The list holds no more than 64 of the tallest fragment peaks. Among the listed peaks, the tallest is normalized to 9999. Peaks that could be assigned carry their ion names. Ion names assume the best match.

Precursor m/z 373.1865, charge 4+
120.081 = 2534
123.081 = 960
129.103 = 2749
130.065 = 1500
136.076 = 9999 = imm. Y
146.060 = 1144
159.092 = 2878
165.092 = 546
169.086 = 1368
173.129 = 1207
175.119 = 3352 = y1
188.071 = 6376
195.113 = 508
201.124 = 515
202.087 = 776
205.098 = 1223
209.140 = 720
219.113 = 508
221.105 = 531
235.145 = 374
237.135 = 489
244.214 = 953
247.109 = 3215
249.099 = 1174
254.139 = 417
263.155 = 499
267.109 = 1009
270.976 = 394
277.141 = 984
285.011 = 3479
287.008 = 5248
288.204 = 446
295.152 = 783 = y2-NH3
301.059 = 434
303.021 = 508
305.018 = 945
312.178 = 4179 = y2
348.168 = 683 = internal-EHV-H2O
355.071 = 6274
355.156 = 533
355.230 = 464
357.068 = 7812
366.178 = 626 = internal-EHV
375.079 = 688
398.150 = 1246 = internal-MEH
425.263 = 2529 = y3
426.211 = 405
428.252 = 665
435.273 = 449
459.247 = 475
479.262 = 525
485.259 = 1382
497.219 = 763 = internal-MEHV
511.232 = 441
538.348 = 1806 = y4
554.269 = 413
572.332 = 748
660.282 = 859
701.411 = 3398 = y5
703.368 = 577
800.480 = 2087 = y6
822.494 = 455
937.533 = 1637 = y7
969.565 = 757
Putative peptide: EYMEHVYLIHR [secure]
Monoisotopic mass: 1488.7184 Da | Mass error: -1.0 ppm | Matched intensity: 32% | Protein: Oxysterol-binding protein-related protein 2 (OSBPL2, Q9H1P3) | Location: 109-119 | Species: Homo sapiens | Order not fixed by the main ion series: E1-E4

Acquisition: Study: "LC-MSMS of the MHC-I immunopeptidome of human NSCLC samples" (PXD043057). The sample analysed here came from Homo sapiens. Sample conditions: material: lung tumor tissue; clinical group: non-small cell lung carcinoma; extract: MHC class I immunoprecipitation (W6/32), eluted peptides. The peptides went into the measurement without being digested by a protease. MS used: orbitrap.